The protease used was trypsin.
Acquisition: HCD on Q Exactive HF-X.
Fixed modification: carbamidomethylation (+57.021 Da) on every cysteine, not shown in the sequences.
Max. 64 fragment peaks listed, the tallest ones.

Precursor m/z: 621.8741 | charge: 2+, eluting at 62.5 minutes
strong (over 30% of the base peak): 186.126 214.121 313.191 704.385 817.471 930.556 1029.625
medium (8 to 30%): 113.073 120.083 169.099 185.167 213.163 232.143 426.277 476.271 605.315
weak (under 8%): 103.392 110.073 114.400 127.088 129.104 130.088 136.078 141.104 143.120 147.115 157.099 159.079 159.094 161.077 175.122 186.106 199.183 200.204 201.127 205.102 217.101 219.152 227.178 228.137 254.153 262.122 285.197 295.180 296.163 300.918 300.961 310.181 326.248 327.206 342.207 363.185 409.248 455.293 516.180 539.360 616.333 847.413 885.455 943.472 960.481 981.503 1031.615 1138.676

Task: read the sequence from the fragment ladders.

In neutral form, the 2+ precursor at m/z 621.8741 has a mass of 1241.734 Da.

y series, C-terminal residue first, counted from water plus a proton (19.018):
y1 175.122: +156.104 = R
y2 232.143: +57.021 = G
y3 363.185: +131.042 = M
y4 476.271: +113.086 = L/I
y5 605.315: +129.044 = E
y6 704.385: +99.070 = V
y7 817.471: +113.086 = L/I
y8 930.556: +113.085 = L/I
y9 1029.625: +99.069 = V
Difference between MH+ and the last y ion: 213.12 = tentatively G + R, or N + V, order unknown

We read the b series from the N-terminus, starting from a proton (1.007):
b2 214.121: +213.114 = tentatively G + R, or N + V, order unknown
b3 313.191: +99.070 = V
b4 426.277: +113.086 = L/I
b5 539.360: +113.083 = L/I

What the steps support is (213.114 Da)VLLVELMGR; they leave the rest open. L = Leu or Ile.

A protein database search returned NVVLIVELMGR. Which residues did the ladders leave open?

NV accounts for the 213.114 gap (calc. 213.111).
The whole peptide comes to 1241.717 Da, against 1241.734 measured.

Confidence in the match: secure, 99%
Labelled peaks: 175.12: y1+, 185.17: int. VL-CO, 186.13: a2+, 199.18: int. LI-CO, 213.16: int. VL, 214.12: b2+, 227.18: int. LI, 232.14: y2+, 285.20: a3+, 295.18: b3-H2O+, 296.16: b3-NH3+, 313.19: b3+, 326.25: int. VLI, 342.21: int. IVE, 363.19: y3+, 409.25: b4-NH3+, 426.28: b4+, 455.29: int. LIVE, 476.27: y4+, 539.36: b5+, 605.32: y5+, 704.39: y6+, 817.47: y7+, 930.56: y8+, 1029.63: y9+